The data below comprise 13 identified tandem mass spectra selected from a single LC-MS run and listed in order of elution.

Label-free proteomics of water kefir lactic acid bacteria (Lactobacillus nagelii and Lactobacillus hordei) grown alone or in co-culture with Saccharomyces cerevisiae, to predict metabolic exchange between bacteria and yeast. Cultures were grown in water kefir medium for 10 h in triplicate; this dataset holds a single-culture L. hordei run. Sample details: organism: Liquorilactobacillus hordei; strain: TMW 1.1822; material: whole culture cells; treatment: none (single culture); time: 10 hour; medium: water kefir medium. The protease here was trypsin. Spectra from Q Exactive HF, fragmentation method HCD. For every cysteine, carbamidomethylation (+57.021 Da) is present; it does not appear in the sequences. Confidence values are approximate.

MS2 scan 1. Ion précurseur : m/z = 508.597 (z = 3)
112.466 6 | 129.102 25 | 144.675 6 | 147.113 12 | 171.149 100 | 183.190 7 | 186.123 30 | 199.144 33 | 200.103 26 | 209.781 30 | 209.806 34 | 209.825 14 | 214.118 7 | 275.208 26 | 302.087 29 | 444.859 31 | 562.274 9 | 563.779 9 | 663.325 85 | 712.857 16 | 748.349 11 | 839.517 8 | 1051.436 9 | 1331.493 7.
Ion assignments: y1-H2O (129.102), y1 (147.113), a2 (171.149), b2 (199.144), internal-AQ (200.103), y2 (275.208), y9++ (563.779), y11++ (663.325), y12++ (712.857), y6 (748.349)
Plausible peptides:
1) VVAQLQHNDEDKK (prob. 99%)
Precursor neutral mass: 1522.769 Da

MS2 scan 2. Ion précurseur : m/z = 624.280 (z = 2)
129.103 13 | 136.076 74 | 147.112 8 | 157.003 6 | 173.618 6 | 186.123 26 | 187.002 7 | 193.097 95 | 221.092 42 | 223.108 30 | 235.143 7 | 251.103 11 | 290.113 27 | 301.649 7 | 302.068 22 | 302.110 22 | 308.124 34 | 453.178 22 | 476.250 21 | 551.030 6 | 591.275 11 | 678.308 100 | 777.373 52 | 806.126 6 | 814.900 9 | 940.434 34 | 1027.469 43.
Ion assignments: y1-H2O (129.103), imm Y (136.076), y1 (147.112), a2 (193.097), b2 (221.092), internal-YS-CO (223.108), internal-YS (251.103), b3-H2O (290.113), b3 (308.124), b4-H2O (453.178), y4 (476.250), y5 (591.275), y6 (678.308), y7 (777.373), y8 (940.434), y9 (1027.469)
Plausible peptides:
1) GYSYVSDSNQK (prob. 99%)
Precursor neutral mass: 1246.545 Da

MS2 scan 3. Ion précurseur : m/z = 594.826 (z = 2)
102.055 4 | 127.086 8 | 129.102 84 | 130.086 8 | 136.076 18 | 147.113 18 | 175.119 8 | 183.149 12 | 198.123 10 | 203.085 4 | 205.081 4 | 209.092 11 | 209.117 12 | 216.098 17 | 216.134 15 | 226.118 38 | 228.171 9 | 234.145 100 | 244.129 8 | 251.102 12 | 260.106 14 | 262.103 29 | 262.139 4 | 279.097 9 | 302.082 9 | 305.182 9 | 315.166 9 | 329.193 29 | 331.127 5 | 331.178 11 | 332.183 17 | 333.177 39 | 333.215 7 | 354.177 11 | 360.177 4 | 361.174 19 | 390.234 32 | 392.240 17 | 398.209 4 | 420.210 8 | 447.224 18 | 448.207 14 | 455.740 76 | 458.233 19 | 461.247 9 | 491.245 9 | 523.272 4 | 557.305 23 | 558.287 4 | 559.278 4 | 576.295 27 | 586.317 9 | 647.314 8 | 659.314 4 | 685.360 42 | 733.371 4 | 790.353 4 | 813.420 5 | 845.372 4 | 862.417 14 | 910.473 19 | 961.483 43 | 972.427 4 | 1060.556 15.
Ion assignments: imm E (102.055), y1-H2O (129.102), y1-NH3 (130.086), y1 (147.113), b2 (228.171), y3 (305.182), y4 (420.210), y5 (491.245), prec-NH3++ (586.317), y7 (733.371), y8 (862.417), y9 (961.483), y10 (1060.556)
Plausible peptides:
1) KVVEEIADSAK (prob. 85%)
Precursor neutral mass: 1187.637 Da

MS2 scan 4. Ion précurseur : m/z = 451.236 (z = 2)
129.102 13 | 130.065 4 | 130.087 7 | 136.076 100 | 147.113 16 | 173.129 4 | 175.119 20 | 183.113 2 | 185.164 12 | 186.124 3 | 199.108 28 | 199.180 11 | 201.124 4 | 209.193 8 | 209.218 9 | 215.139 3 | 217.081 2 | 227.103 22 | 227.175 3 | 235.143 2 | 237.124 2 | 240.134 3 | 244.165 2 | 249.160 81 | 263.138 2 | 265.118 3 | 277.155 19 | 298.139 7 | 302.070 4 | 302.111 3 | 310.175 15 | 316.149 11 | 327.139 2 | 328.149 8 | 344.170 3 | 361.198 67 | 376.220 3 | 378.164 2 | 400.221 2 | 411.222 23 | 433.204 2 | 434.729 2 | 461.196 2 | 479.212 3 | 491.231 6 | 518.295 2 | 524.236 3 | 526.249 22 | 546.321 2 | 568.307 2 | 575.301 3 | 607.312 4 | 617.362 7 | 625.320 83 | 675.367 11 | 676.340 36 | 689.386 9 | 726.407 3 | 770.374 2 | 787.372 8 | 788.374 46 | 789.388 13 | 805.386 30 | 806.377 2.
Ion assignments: y1-H2O (129.102), y1-NH3 (130.087), imm Y (136.076), y1 (147.113), internal-DT (217.081), internal-YV-CO (235.143), internal-TY-CO (237.124), a2 (249.160), internal-YV (263.138), internal-TY (265.118), b2 (277.155), internal-VDT-H2O (298.139), y2 (310.175), internal-VDT (316.149), b3 (376.220), internal-YVD (378.164), y3 (411.222), internal-YVDT (479.212), y4 (526.249), y5-H2O (607.312), y5 (625.320), y6-H2O (770.374), y6 (788.374)
Plausible peptides:
1) LYVDTYK (prob. 99%)
Precursor neutral mass: 900.457 Da

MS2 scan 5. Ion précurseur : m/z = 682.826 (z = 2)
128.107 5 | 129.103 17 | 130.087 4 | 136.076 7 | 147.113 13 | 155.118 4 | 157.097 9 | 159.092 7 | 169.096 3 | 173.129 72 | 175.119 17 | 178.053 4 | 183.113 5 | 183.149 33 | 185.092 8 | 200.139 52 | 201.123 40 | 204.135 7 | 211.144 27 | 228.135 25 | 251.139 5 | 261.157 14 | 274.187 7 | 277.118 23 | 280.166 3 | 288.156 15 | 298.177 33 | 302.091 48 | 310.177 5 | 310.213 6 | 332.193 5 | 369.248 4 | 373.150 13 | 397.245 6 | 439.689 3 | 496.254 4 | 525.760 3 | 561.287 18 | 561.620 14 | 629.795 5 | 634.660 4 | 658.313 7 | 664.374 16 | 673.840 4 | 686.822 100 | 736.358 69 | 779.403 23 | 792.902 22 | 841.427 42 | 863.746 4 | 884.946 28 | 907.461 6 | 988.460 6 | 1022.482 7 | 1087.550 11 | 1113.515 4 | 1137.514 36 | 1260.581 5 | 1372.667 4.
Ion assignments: imm Y (136.076), y1 (175.119), a2 (200.139), b2 (228.135), y2 (274.187), y6 (664.374), y7 (779.403), y8 (907.461), y9 (1022.482), y10 (1137.514)
Plausible peptides:
1) NLDDQDGYAVVR (prob. 99%)
Precursor neutral mass: 1363.637 Da

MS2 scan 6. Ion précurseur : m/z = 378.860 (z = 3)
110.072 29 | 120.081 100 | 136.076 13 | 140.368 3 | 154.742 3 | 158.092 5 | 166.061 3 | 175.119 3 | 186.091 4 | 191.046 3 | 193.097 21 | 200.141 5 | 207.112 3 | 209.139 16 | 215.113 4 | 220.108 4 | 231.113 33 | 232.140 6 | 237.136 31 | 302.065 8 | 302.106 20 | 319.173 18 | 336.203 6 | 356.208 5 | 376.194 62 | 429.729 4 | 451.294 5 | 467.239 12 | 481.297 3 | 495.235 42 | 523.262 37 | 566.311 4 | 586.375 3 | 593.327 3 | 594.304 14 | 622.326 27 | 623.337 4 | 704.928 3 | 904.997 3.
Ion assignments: imm H (110.072), imm F (120.081), y1-NH3 (158.092), y1 (175.119), internal-VH-CO (209.139), y2-NH3 (215.113), y2 (232.140), internal-VH (237.136), y3 (319.173), internal-VHV (336.203), y8++ (429.729), b4-H2O (495.235), y5 (523.262), b5-H2O (594.304), y6 (622.326)
Plausible peptides:
1) EFVHVFGSGR (prob. 99%)
Precursor neutral mass: 1133.558 Da

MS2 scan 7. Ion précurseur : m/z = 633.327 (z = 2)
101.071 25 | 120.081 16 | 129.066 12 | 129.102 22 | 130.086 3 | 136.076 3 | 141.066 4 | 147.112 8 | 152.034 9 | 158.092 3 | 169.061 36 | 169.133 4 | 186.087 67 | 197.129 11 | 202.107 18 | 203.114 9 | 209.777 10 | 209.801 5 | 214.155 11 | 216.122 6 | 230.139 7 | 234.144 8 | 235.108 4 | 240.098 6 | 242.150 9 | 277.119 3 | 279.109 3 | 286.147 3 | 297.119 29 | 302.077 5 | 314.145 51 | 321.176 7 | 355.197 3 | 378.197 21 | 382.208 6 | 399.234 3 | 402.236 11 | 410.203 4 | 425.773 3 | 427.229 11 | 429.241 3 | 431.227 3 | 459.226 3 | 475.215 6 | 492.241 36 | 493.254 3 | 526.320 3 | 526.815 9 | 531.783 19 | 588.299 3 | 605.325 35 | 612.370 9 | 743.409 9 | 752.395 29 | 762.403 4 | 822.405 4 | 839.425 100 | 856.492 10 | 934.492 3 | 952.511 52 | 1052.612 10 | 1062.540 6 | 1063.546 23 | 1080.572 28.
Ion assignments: imm Q (101.071), imm F (120.081), y1-H2O (129.102), y1-NH3 (130.086), y1 (147.112), a2 (158.092), b2-NH3 (169.061), b2 (186.087), internal-QL-CO (214.155), y2 (234.144), internal-SF (235.108), internal-QL (242.150), a3 (286.147), b3-NH3 (297.119), b3 (314.145), y3 (321.176), y4 (378.197), a4 (399.234), b4-NH3 (410.203), b4 (427.229), y5-NH3 (475.215), y5 (492.241), y10-H2O++ (531.783), y6-NH3 (588.299), y6 (605.325), y7 (752.395), y8-NH3 (822.405), y8 (839.425), y9-H2O (934.492), y9 (952.511), y10-NH3 (1063.546), y10 (1080.572)
Plausible peptides:
1) GQQLSFLNGSSK (prob. 99%)
Precursor neutral mass: 1264.639 Da

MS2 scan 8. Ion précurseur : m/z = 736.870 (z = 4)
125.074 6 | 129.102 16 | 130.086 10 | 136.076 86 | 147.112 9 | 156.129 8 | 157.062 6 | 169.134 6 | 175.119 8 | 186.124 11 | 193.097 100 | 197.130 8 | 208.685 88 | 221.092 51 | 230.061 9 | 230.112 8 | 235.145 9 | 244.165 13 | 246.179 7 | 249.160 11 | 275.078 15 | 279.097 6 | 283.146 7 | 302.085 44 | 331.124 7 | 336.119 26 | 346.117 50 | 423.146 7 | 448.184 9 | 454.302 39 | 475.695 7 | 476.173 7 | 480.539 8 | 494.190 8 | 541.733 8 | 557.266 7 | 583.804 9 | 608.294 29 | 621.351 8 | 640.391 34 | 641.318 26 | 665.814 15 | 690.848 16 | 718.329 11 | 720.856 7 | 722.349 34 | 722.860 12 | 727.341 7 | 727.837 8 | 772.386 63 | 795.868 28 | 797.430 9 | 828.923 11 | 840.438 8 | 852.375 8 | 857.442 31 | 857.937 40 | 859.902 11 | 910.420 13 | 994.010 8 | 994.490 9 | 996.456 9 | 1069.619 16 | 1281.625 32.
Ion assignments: y1 (175.119), b2 (275.078), b3 (346.117), y10++ (608.294), y11++ (665.814), y12++ (722.349), y13++ (795.868), b8 (840.438), y14++ (859.902), y15++ (910.420), y17++ (996.456)
Plausible peptides:
1) CNAIGKPVITATQM[+15.9949]LDSMQENPRPTR (prob. 90%)
Precursor neutral mass: 2943.451 Da

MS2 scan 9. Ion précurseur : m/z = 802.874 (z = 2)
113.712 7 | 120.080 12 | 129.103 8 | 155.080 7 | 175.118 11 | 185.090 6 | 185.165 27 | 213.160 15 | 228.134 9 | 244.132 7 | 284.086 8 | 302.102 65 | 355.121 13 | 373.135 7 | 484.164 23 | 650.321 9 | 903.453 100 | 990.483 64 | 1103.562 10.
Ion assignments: internal-PG (155.080), y1 (175.118), internal-SP (185.090), b4-H2O (355.121), b4 (373.135), b5-H2O (484.164), y5 (650.321), y8 (903.453), y9 (990.483), y10 (1103.562)
Plausible peptides:
1) EAGDELSPGVNMMVR (prob. 90%)
Precursor neutral mass: 1603.733 Da

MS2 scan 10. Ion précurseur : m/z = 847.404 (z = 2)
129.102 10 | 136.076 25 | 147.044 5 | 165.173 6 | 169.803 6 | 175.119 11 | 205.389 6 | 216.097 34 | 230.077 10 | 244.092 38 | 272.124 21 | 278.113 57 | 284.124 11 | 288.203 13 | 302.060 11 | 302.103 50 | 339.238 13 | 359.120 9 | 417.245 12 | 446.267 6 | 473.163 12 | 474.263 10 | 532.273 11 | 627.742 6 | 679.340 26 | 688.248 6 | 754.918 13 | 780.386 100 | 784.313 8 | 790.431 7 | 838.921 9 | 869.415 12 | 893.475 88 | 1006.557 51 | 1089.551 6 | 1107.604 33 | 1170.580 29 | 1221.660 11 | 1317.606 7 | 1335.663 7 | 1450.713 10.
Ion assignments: y1 (175.119), a2 (216.097), internal-DN (230.077), b2 (244.092), y2 (288.203), b3 (359.120), y3 (417.245), b4 (473.163), y4 (532.273), y5 (679.340), b6 (688.248), y6 (780.386), b7-NH3 (784.313), y7 (893.475), y8 (1006.557), y9 (1107.604), y12 (1450.713)
Plausible peptides:
1) NEDNNTLLTFDEIR (prob. 99%)
Precursor neutral mass: 1692.793 Da

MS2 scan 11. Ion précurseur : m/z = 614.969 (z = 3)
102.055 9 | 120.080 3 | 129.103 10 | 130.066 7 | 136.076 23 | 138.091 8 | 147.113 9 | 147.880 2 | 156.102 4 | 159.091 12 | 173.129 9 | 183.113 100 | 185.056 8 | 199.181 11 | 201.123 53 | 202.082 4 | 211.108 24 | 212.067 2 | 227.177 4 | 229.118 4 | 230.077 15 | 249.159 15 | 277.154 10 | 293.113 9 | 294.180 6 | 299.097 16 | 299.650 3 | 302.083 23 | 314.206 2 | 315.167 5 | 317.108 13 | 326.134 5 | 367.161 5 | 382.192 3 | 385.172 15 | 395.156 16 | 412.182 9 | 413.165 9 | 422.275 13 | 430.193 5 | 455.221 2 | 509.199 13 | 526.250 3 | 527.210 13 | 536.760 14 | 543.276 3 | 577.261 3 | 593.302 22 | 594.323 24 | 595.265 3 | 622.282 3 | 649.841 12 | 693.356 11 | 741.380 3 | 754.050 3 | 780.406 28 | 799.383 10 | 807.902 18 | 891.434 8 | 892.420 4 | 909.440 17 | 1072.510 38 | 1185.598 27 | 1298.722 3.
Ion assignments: a1 (102.055), imm F (120.080), y1-H2O (129.103), imm Y (136.076), y1 (147.113), imm W (159.091), internal-IL-CO (199.181), a2 (201.123), internal-NS (202.082), b2-H2O (211.108), internal-IL (227.177), b2 (229.118), internal-DN (230.077), y2-NH3 (277.154), internal-YE (293.113), y2 (294.180), internal-DNS-H2O (299.097), internal-SIL (314.206), internal-NSI (315.167), internal-DNS (317.108), b3-H2O (326.134), y6-NH3++ (382.192), y3 (422.275), internal-DNSI (430.193), y7++ (455.221), b5-H2O (527.210), y8++ (536.760), y9++ (593.302), y5 (594.323), y10++ (649.841), y11++ (693.356), y12-H2O++ (741.380), y6 (780.406), y13-NH3++ (799.383), y13++ (807.902), y7-H2O (891.434), y7-NH3 (892.420), y7 (909.440), y8 (1072.510), y9 (1185.598)
Plausible peptides:
1) EVDNSILYEWGDKFK (prob. 99%)
Precursor neutral mass: 1841.885 Da

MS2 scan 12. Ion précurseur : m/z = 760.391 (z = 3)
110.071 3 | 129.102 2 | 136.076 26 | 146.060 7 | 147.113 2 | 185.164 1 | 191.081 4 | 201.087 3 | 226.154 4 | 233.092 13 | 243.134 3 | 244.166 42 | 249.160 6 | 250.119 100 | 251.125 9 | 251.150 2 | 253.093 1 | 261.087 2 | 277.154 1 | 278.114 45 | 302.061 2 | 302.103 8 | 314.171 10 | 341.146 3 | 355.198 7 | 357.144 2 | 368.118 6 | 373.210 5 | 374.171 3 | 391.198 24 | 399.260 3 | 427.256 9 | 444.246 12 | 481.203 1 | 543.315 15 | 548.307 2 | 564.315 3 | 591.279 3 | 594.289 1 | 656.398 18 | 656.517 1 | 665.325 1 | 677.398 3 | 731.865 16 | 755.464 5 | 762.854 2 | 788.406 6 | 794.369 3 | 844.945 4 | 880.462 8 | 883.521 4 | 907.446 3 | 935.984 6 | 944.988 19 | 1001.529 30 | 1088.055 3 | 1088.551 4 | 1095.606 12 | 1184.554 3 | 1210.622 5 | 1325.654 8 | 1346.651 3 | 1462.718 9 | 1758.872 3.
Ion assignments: imm H (110.071), y1-H2O (129.102), imm Y (136.076), y1 (147.113), internal-EA (201.087), y2-H2O (226.154), internal-IE (243.134), y2 (244.166), internal-YI-CO (249.160), a2 (250.119), internal-IH (251.150), internal-HD (253.093), b2-NH3 (261.087), internal-YI (277.154), b2 (278.114), internal-IEA (314.171), internal-PDQ (341.146), y3-H2O (355.198), internal-HDD (368.118), y3 (373.210), b3-NH3 (374.171), b3 (391.198), internal-IEAL (427.256), y4 (444.246), internal-IHDD (481.203), y5 (543.315), y10++ (548.307), b5 (591.279), y6 (656.398), y13++ (731.865), y7 (755.464), b13++ (762.854), y14++ (788.406), y15++ (844.945), y16++ (880.462), y8 (883.521), y17-H2O++ (935.984), y17++ (944.988), y18++ (1001.529), y10 (1095.606), b10 (1184.554), y11 (1210.622), y12 (1325.654), y13 (1462.718)
Plausible peptides:
1) NYIEALIHDDPDQVIVAEPK (prob. 99%)
Precursor neutral mass: 2278.151 Da

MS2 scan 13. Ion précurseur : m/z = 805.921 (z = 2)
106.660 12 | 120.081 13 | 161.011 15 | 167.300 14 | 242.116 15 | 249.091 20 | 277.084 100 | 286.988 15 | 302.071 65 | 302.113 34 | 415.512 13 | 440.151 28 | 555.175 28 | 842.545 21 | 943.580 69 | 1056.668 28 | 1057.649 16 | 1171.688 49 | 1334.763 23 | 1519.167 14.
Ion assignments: a2 (249.091), b2 (277.084), b3 (440.151), b4 (555.175), y8 (842.545), y9 (943.580), y10 (1056.668), y11 (1171.688), y12 (1334.763)
Plausible peptides:
1) M[+15.9949]EYDLTDAILLGLK (prob. 90%)
Precursor neutral mass: 1609.827 Da